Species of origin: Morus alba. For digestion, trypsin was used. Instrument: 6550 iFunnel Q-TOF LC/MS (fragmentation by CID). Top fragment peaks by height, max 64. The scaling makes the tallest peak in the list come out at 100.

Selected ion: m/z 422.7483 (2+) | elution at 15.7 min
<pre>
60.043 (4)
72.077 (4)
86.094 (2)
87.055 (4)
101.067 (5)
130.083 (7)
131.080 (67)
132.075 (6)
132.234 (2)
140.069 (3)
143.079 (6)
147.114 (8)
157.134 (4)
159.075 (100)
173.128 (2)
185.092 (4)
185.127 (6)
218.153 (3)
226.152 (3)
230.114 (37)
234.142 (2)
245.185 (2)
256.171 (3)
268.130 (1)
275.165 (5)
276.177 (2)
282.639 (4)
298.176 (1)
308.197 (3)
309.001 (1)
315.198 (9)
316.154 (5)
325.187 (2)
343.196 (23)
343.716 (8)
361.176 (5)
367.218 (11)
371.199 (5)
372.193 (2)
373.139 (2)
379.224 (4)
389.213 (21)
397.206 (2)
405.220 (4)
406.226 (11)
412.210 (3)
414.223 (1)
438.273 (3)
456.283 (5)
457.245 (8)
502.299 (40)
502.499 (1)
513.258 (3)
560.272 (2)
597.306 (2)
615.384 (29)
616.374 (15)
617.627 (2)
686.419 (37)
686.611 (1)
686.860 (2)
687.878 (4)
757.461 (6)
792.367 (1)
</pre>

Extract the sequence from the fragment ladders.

Precursor m/z = 422.7483, charge = 2+, neutral mass = 843.482 Da.

Beginning at water plus a proton (19.018), read the y ions from the C-terminus:
y1 147.114: +128.096 = K
y3 389.213: +242.099 = tentatively N + Q, order unknown
y4 502.299: +113.086 = L/I
y5 615.384: +113.085 = L/I
y6 686.419: +71.035 = A
y7 757.461: +71.042 = A
The last y ion falls 87.03 short of MH+, which corresponds to S

b series (read from the N-terminus; start 1.007, a proton):
b2 159.075: +158.068 = tentatively A + S, or G + T, order unknown
b3 230.114: +71.039 = A
b4 343.196: +113.082 = L/I
b5 456.283: +113.087 = L/I
Remaining mass between the last b ion and MH+ - H2O: 370.20 = a stretch that the mass alone does not identify

Putting the steps together: SAALL[242.099]K. This is not a full sequence. Each L may be isoleucine.

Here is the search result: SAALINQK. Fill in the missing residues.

Gap 242.099 -> NQ (242.102)
Its calculated mass is 843.481 Da, and the precursor gives 843.482.

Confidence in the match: near certain
Marked peaks:
159.08,b2
131.08,a2
502.30,y4
686.42,y6
230.11,b3
615.38,y5
343.20,b4
389.21,y3
147.11,y1
343.72,y6 2+
757.46,y7
185.13,internal AL
456.28,b5
87.06,imm(N)
157.13,internal AL-CO
308.20,y5 2+
438.27,b5-H2O
86.09,imm(L/I)
325.19,b4-H2O
372.19,y3-NH3